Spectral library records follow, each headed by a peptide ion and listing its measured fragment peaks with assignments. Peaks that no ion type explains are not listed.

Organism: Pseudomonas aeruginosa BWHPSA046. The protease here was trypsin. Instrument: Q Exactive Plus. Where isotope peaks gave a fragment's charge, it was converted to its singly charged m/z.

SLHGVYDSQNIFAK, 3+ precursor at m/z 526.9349
	110.071 (48) imm(H)
	120.081 (100) imm(F)
	129.102 (63) y1-H2O
	130.086 (22) y1-NH3
	136.076 (100) imm(Y)
	147.113 (36) y1
	173.128 (21) a2
	200.139 (20) y2-H2O
	201.123 (18) b2
	218.150 (30) y2
	228.134 (19) internal NI
	279.097 (13) internal YD
	338.182 (20) b3
	365.218 (51) y3
	395.203 (36) b4
	478.300 (22) y4
	494.272 (39) b5
	503.258 (12) internal QNIF
	592.348 (51) y5
	657.338 (15) b6
	703.381 (15) y6-NH3
	720.406 (13) y6
	772.363 (22) b7
	807.431 (16) y7
Confidence: 99%

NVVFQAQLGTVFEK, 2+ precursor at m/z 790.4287
	120.081 (46) imm(F)
	129.102 (23) y1-H2O
	147.113 (13) y1
	159.077 (11) internal GT
	186.124 (94) a2
	201.124 (10) internal TV
	214.118 (100) b2
	313.186 (61) b3
	423.225 (19) y3
	522.295 (9) y4
	623.336 (10) y5
	680.360 (55) y6
	793.449 (21) y7
	903.490 (12) y8-H2O
	904.484 (19) y8-NH3
	921.517 (28) y8
	992.541 (63) y9
	1103.574 (25) y10-NH3
	1120.600 (36) y10
	1267.666 (64) y11
	1366.740 (28) y12
Confidence: 99%

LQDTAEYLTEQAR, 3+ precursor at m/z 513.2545
	136.075 (100) imm(Y)
	175.119 (69) y1
	242.151 (11) b2
	374.213 (10) y3
	503.261 (21) y4
	507.250 (11) p-H2O+++
	604.303 (49) y5
	717.383 (13) y6
Confidence: 99%